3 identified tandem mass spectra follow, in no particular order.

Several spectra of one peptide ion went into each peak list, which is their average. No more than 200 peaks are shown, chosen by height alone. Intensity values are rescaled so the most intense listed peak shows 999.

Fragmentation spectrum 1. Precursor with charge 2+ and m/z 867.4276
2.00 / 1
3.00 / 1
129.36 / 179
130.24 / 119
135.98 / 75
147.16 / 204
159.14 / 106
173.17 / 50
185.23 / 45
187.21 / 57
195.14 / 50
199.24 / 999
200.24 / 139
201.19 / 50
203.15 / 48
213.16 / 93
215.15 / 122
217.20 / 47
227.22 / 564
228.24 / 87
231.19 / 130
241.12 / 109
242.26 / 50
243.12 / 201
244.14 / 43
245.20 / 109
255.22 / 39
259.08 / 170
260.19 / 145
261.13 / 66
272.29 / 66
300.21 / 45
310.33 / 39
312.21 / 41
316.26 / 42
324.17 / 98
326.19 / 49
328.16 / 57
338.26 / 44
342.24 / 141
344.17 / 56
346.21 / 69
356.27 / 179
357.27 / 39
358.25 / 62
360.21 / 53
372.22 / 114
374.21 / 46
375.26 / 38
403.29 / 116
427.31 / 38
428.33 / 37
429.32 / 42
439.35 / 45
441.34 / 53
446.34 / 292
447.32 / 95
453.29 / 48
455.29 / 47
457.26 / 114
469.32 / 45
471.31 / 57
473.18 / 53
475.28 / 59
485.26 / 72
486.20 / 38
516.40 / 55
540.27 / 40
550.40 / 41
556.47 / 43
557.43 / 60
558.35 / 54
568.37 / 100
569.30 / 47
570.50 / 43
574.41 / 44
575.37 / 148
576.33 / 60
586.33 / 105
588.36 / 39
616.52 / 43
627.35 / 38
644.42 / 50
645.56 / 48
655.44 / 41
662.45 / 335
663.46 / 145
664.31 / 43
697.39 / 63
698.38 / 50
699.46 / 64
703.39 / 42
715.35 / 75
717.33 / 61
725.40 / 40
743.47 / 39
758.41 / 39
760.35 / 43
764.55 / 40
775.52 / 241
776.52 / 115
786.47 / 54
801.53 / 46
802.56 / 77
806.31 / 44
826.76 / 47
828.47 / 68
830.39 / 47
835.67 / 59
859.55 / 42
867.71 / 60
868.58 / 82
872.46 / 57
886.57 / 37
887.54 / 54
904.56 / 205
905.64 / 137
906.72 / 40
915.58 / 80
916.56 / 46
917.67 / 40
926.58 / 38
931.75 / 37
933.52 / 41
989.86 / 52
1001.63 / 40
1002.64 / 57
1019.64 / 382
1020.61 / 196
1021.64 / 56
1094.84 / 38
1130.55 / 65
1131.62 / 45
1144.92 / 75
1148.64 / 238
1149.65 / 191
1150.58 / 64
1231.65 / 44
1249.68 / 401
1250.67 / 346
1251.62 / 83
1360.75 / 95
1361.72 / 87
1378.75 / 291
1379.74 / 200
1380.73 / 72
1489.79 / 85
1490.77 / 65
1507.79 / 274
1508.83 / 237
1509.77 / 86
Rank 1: LLEETEDELSEWIK (confident)
Calculated mass: 1732.8407 Da
Cleavages seen: 11 of 13
Residues whose order the peaks leave open: W12-I13
Peak identities: y1 = 147.16; Imm-W = 159.14; a2 = 199.24; b2 = 227.22; b3-H2O = 338.26; b3 = 356.27; b3 iso1 = 357.27; y3-NH3 = 429.32; y3 = 446.34; y3 iso1 = 447.32; a4 = 457.26; b4 = 485.26; y4-H2O = 557.43; b5-H2O = 568.37; b5-H2O iso1 = 569.30; y4 = 575.37; y4 iso1 = 576.33; b5 = 586.33; y5-H2O = 644.42; y5 = 662.45; y5 iso1 = 663.46; b6-H2O = 697.39; b6 = 715.35; y6 = 775.52; y6 iso1 = 776.52; b7 = 830.39; y7-H2O = 886.57; y7-NH3 = 887.54; y7 = 904.56; y7 iso1 = 905.64; y8-H2O = 1001.63; y8-NH3 = 1002.64; y8 = 1019.64; y8 iso1 = 1020.61; y9-H2O = 1130.55; y9 = 1148.64; y9 iso1 = 1149.65; y10-H2O = 1231.65; y10 = 1249.68; y10 iso1 = 1250.67; y11-H2O = 1360.75; y11 = 1378.75; y11 iso1 = 1379.74; y12-H2O = 1489.79; y12 = 1507.79; y12 iso1 = 1508.83

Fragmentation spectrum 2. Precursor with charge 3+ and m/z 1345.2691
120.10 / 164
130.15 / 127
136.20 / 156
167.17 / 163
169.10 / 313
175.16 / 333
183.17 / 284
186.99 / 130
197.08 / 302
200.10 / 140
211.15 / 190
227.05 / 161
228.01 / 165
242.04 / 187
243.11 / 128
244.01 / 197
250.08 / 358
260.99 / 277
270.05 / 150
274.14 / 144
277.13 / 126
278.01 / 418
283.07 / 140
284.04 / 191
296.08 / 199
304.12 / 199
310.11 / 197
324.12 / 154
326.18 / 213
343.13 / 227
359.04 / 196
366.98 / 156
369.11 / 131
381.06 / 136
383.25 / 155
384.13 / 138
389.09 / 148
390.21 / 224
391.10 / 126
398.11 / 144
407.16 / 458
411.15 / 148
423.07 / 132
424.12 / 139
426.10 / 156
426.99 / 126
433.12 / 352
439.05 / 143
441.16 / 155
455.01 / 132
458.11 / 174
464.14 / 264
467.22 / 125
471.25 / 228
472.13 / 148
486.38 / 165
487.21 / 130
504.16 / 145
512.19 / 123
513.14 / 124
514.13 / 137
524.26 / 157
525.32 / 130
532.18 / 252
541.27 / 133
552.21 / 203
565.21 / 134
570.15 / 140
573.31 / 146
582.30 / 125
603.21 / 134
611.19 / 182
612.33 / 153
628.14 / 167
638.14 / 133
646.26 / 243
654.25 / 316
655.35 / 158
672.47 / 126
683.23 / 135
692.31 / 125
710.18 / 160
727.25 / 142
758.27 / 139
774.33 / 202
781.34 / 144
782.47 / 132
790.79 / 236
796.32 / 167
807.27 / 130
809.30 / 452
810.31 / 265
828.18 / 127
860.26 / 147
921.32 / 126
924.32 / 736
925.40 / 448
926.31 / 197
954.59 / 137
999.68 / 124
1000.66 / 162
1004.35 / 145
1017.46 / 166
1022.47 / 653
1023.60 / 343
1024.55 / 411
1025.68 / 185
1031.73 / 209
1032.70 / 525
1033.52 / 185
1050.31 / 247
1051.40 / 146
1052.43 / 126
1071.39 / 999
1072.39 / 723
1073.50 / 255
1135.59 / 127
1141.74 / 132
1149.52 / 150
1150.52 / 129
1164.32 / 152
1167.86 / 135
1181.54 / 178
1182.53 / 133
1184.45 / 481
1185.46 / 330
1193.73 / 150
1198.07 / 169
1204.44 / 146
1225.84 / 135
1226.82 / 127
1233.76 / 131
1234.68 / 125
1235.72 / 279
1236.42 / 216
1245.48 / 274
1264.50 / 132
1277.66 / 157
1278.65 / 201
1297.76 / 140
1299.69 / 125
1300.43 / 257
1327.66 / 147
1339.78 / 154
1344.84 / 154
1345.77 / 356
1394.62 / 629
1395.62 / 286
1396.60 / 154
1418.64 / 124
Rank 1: NYEPPPGDFYFEVDDNSPVVQDDPLLFDYNVEER (confident)
Calculated mass: 4032.7854 Da
Cleavages seen: 14 of 33
Residues whose order the peaks leave open: N1-Y2, P5-S17, P18-D23, P24-L25
Peak identities: Imm-F = 120.10; y1 = 175.16; a2 = 250.08; b2-NH3 = 260.99; b2 = 278.01; y2 = 304.12; b3-H2O = 389.09; b3 = 407.16; y3 = 433.12; b4 = 504.16; y4 = 532.18; y5 = 646.26; y6 = 809.30; y6 iso1 = 810.31; y7 = 924.32; y7 iso1 = 925.40; y17++ = 1024.55; y8 = 1071.39; y8 iso1 = 1072.39; y9 = 1184.45; y9 iso1 = 1185.46; y11 = 1394.62; y11 iso1 = 1395.62

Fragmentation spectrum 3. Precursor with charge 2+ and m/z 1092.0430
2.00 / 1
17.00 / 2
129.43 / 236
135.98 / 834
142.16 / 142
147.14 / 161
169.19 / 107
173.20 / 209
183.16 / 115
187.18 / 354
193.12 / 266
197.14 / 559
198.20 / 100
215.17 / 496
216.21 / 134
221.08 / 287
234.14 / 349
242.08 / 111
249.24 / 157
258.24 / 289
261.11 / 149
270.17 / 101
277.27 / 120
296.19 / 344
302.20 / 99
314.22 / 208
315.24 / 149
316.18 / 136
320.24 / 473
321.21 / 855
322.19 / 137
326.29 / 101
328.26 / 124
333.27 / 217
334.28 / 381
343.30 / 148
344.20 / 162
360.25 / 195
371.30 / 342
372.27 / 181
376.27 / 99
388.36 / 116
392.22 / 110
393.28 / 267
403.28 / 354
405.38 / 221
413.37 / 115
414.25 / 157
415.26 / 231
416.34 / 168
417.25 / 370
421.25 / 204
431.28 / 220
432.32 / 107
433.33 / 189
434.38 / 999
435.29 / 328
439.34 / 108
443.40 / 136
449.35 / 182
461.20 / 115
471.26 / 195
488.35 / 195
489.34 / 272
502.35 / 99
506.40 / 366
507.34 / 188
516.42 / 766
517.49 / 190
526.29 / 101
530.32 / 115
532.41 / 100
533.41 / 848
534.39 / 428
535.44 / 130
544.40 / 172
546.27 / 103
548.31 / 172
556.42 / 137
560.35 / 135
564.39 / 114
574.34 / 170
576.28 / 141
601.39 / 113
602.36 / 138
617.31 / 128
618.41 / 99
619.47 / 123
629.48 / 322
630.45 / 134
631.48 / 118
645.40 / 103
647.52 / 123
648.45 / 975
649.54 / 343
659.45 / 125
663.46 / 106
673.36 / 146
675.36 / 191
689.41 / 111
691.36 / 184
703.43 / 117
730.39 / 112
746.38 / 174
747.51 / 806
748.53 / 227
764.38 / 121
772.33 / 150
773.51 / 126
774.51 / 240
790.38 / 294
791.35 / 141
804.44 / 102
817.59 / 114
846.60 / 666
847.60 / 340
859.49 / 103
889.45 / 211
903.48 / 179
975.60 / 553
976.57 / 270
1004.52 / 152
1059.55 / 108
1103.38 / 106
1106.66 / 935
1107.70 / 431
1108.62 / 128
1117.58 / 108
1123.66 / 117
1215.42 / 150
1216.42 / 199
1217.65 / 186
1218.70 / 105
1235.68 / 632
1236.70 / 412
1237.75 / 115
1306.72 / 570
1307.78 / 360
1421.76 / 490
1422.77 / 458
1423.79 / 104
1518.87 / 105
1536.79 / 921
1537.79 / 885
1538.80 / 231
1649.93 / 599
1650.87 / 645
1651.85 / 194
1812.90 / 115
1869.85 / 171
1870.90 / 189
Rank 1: LTVGYLDDAEMEVVDVLSSK (confident)
Calculated mass: 2182.0715 Da
Cleavages seen: 18 of 19
Residues whose order the peaks leave open: L1-T2
Peak identities: Imm-Y = 135.98; y1 = 147.14; a2 = 187.18; b2-H2O = 197.14; b2 = 215.17; y2 = 234.14; b3-H2O = 296.19; b3 = 314.22; y3 = 321.21; a4 = 343.30; b4 = 371.30; y4 = 434.38; y4 iso1 = 435.29; a5 = 506.40; b5-H2O or y5-NH3 = 516.42; y5 = 533.41; a6 = 619.47; b6-H2O = 629.48; b6 = 647.52; y6 = 648.45; y6 iso1 = 649.54; y7 = 747.51; y7 iso1 = 748.53; y8 = 846.60; y8 iso1 = 847.60; b8-H2O = 859.49; y9 = 975.60; y9 iso1 = 976.57; b10-H2O = 1059.55; y10 = 1106.66; y10 iso1 = 1107.70; y11 = 1235.68; y11 iso1 = 1236.70; y12 = 1306.72; y12 iso1 = 1307.78; y13 = 1421.76; y13 iso1 = 1422.77; y14 = 1536.79; y14 iso1 = 1537.79; y15 = 1649.93; y16 = 1812.90; y17 = 1869.85; y17 iso1 = 1870.90

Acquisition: Sample origin: Zea mays. MS2 fragmentation method: HCD. Fragment masses are of low resolution, good to about 0.5 m/z.